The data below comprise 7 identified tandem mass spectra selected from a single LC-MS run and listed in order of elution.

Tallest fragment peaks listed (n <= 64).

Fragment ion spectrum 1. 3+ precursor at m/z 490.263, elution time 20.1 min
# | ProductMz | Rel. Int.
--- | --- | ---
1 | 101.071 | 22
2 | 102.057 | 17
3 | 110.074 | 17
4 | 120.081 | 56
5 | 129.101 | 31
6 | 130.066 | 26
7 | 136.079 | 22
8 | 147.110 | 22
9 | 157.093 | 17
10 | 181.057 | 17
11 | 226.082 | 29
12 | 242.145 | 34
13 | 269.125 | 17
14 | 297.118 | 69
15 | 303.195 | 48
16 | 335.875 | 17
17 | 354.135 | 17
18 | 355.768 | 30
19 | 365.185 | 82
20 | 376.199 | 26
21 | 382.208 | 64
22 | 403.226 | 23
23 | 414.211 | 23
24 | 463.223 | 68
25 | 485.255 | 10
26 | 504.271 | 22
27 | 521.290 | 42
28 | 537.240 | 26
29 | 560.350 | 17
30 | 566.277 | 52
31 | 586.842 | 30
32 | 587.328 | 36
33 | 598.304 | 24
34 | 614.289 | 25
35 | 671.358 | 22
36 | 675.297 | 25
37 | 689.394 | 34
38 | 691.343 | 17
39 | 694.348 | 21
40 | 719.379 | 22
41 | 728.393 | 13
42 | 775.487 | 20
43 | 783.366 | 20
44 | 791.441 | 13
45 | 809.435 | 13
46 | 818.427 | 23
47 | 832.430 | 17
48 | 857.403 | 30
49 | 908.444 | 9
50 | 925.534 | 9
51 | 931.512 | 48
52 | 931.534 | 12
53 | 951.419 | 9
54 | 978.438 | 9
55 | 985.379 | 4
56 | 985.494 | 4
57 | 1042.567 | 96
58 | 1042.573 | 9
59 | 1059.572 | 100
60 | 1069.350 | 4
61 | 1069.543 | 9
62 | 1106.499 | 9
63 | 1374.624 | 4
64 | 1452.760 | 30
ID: [Gln->pyro-Glu]-QNAIQLEEKEKR
Match confidence: high
PTMs: cyclisation to pyroglutamate on the N-terminus
Formula: C62H105N19O22
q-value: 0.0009
Fragment matches: 101.071 imm. Q, 226.082 b2, 269.125 a3, 297.118 b3, 521.290 y8-H2O^2, 560.350 y4, 586.842 y9^2, 689.394 y5, 818.427 y6, 931.512 y7, 1042.567 y8-NH3, 1059.572 y8

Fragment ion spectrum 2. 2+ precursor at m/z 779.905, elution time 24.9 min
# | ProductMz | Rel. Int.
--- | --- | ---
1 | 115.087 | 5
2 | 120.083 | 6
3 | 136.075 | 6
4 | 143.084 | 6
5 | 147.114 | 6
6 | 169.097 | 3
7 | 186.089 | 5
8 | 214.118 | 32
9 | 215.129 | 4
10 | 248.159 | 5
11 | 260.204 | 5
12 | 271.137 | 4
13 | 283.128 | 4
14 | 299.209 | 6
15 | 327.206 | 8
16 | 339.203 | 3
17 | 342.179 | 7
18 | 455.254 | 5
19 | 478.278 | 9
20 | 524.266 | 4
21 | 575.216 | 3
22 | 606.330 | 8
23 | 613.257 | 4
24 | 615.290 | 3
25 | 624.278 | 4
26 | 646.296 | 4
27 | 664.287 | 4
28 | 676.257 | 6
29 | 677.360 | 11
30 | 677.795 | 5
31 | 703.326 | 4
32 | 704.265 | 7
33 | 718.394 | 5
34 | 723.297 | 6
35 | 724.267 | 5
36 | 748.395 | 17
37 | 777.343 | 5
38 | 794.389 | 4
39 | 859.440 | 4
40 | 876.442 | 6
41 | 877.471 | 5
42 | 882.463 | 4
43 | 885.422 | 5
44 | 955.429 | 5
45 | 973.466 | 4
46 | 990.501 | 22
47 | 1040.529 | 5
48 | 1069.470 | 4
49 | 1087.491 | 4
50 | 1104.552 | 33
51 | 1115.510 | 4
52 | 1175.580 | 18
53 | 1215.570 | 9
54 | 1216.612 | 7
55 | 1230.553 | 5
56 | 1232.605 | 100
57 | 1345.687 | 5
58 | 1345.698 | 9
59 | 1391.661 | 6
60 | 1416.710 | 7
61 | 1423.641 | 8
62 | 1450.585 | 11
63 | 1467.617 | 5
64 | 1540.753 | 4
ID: AAAIGANNQAAQSMLK
Match confidence: high
PTMs: none
Formula: C64H111N21O22S
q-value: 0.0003
Fragment matches: 115.087 a2, 143.084 b2, 147.114 y1, 186.089 int. AN, 214.118 b3, 271.137 int. QAA, 299.209 a4, 327.206 b4, 455.254 b6, 478.278 y4, 606.330 y5, 677.360 y6, 748.395 y7, 794.389 b9-NH3, 859.440 y8-NH3, 973.466 y9-NH3, 990.501 y9, 1104.552 y10, 1175.580 y11, 1215.570 y12-NH3, 1232.605 y12, 1345.687 y13, 1416.710 y14

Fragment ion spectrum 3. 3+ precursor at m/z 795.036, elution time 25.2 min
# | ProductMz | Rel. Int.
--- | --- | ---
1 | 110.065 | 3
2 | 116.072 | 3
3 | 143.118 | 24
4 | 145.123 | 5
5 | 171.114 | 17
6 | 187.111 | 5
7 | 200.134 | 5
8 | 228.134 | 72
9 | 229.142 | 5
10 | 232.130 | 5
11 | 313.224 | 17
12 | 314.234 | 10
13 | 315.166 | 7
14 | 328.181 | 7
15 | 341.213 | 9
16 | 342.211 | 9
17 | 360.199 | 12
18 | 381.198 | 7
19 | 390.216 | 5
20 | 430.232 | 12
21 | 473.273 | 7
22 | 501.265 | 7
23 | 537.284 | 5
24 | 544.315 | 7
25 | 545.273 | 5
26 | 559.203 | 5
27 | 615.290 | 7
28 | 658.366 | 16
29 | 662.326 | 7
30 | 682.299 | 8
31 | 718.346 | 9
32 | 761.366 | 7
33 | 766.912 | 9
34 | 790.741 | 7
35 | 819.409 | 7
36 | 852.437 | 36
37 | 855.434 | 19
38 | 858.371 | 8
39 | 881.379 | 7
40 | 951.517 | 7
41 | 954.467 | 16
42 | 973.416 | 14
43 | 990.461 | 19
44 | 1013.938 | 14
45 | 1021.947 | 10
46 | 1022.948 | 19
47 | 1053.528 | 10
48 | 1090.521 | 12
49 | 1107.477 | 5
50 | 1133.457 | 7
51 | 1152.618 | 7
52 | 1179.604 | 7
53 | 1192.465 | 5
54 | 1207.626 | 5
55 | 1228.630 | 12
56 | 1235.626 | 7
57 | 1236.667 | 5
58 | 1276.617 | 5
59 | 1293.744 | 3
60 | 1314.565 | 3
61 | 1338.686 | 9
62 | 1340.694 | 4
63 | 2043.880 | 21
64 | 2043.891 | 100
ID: AVGLPTEDDM[Oxidation]GNSEVGHNALGAGR
Match confidence: fairly high
PTMs: oxidation on M10
Formula: C96H155N31O38S
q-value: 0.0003
Taxon: Cucumis melo
Fragment matches: 143.118 a2, 171.114 b2, 228.134 b3, 313.224 a4, 341.213 b4, 360.199 y4, 544.315 y6, 658.366 y7, 852.437 y9, 858.371 y17^2, 951.517 y10, 973.416 y19^2, 1021.947 y20^2

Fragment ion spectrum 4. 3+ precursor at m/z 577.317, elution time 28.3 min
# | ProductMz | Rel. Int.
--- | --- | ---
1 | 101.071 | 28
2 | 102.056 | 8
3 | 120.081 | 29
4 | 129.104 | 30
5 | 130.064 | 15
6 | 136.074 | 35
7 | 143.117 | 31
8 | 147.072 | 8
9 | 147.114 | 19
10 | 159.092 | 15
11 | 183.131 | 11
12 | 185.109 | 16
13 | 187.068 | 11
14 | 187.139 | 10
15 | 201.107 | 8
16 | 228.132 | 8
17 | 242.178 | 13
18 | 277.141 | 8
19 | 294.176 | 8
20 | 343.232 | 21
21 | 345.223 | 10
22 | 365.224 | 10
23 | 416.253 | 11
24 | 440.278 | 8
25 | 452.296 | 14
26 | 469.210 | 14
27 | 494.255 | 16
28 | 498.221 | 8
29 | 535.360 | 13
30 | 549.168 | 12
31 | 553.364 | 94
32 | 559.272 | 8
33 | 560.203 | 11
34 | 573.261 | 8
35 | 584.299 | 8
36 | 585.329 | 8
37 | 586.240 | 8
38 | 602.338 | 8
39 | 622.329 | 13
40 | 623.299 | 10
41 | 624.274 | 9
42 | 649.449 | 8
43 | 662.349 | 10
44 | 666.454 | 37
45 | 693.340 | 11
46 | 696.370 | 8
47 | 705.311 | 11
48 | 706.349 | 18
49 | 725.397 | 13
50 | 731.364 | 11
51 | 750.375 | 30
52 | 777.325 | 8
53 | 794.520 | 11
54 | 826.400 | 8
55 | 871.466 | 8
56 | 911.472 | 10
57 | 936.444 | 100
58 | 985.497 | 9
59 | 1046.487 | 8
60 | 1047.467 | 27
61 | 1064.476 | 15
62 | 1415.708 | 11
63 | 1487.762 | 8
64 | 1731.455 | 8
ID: KLTPLLQGEQQEAFK
Match confidence: fairly high
PTMs: none
Formula: C78H128N20O24
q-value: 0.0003
Taxon: Cucumis melo
Fragment matches: 101.071 imm. Q, 120.081 imm. F, 147.114 y1, 294.176 y2, 343.232 b3, 365.224 y3, 440.278 b4, 494.255 y4, 535.360 b5-H2O, 553.364 b5, 622.329 y5, 666.454 b6, 750.375 y6, 794.520 b7, 936.444 y8, 1046.487 y9-H2O, 1047.467 y9-NH3

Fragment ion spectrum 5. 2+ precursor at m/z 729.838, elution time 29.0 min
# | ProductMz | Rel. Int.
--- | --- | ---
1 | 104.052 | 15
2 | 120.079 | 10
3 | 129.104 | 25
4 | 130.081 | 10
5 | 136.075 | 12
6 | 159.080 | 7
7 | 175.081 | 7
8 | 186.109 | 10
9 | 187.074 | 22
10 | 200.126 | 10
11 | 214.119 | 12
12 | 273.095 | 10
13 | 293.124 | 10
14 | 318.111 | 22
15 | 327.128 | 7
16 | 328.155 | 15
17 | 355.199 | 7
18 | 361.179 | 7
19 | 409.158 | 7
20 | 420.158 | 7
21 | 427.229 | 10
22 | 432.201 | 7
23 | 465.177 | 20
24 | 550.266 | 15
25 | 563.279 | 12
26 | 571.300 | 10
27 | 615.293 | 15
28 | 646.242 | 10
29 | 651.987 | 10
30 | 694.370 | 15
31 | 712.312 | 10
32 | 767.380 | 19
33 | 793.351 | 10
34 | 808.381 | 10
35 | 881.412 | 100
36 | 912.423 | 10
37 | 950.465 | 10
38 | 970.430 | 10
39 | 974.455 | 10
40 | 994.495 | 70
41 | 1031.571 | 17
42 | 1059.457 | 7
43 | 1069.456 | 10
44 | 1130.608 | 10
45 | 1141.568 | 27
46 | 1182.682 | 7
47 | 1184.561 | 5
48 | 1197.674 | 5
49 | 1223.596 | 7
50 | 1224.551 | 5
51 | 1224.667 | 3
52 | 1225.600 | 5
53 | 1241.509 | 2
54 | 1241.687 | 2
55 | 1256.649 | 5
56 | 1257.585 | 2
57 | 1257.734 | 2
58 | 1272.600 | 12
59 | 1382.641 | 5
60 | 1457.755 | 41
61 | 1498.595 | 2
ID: GEMFINENSVYR
Match confidence: fairly high
PTMs: none
Formula: C63H95N17O21S
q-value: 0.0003
Fragment matches: 104.052 imm. M, 120.079 imm. F, 136.075 imm. Y, 187.074 b2, 318.111 b3, 432.201 y7-H2O^2, 465.177 b4, 767.380 y6, 881.412 y7, 994.495 y8, 1141.568 y9, 1272.600 y10

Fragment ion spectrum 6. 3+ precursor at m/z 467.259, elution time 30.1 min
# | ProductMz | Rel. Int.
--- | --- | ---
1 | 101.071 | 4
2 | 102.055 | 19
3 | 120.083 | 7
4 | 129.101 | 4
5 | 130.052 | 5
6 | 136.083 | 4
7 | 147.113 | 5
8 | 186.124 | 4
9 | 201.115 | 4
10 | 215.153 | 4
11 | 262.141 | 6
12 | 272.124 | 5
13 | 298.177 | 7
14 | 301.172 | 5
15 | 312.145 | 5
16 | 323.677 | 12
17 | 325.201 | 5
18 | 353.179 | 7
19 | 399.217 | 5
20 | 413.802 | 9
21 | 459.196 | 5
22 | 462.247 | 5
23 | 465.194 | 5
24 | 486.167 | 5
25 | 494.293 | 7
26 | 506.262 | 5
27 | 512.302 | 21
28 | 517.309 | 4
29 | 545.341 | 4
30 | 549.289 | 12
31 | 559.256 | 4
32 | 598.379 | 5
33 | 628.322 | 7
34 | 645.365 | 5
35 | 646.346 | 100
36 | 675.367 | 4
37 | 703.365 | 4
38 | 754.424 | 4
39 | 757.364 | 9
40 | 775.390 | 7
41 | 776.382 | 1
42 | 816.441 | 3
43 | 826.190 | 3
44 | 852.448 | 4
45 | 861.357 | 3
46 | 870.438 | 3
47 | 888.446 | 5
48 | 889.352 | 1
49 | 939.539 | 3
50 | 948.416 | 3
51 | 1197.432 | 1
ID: ITSPLLEPSSVEK
Match confidence: high
PTMs: none
Formula: C62H106N14O22
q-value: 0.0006
Taxon: Cucumis melo
Fragment matches: 102.055 imm. E, 129.101 y1-H2O, 147.113 y1, 272.124 int. PSS, 298.177 int. SPL, 323.677 y6^2, 399.217 b4, 462.247 y4, 494.293 b5-H2O, 512.302 b5, 549.289 y5, 628.322 y6-H2O, 646.346 y6, 754.424 b7, 757.364 y7-H2O, 775.390 y7

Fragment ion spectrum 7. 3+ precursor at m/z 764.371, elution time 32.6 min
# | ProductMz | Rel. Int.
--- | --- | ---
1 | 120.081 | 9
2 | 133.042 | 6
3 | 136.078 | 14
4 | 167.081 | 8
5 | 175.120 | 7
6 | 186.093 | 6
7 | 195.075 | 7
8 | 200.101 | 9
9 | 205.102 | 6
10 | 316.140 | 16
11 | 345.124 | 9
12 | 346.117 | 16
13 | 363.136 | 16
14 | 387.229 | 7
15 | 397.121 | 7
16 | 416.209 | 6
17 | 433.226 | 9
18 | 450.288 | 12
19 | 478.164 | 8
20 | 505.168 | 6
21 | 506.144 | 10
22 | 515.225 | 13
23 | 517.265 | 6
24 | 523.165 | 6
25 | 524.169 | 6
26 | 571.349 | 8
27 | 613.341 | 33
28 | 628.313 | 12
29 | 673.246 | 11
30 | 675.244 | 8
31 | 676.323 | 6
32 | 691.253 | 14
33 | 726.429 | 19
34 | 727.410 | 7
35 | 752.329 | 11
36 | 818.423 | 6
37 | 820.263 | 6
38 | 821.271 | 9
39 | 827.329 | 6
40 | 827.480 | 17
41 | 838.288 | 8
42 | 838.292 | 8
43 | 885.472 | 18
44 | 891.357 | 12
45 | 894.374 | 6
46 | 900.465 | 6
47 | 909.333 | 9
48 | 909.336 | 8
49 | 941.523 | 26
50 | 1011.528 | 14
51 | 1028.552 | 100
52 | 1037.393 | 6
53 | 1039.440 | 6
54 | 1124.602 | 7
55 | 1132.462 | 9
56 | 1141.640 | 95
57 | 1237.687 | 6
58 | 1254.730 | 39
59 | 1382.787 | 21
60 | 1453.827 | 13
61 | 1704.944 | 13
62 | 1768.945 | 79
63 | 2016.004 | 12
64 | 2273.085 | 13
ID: QM[Oxidation]SC[Carbamidomethyl]PAM[Oxidation]AQLLSNTLYFKR
Match confidence: high
PTMs: oxidation on M2, carbamidomethylation on C4 and oxidation on M7
Formula: C98H159N27O30S3
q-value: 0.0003
Taxon: Cucumis melo
Fragment matches: 120.081 imm. F, 133.042 imm. C(cam), 136.078 imm. Y, 175.120 y1, 345.124 b3-H2O, 363.136 b3, 450.288 y3, 506.144 b4-NH3, 523.165 b4, 613.341 y4, 628.313 int. PAM[Oxidation]AQL, 673.246 b6-H2O, 691.253 b6, 726.429 y5, 727.410 y12^2, 820.263 b7-H2O, 821.271 b7-NH3, 827.480 y6, 838.288 b7, 909.333 b8, 941.523 y7, 1011.528 y8-NH3, 1028.552 y8, 1037.393 b9, 1124.602 y9-NH3, 1132.462 b10-H2O, 1141.640 y9, 1237.687 y10-NH3, 1254.730 y10, 1382.787 y11, 1453.827 y12, 1704.944 y15-CH4SO, 1768.945 y15, 2016.004 y17

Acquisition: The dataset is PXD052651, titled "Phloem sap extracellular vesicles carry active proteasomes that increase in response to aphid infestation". Organism of origin: Cucumis melo var. momordica. Recorded for this sample: material: phloem sap extracellular vesicles. Proteolysis: trypsin. The spectra were recorded on TripleTOF 5600.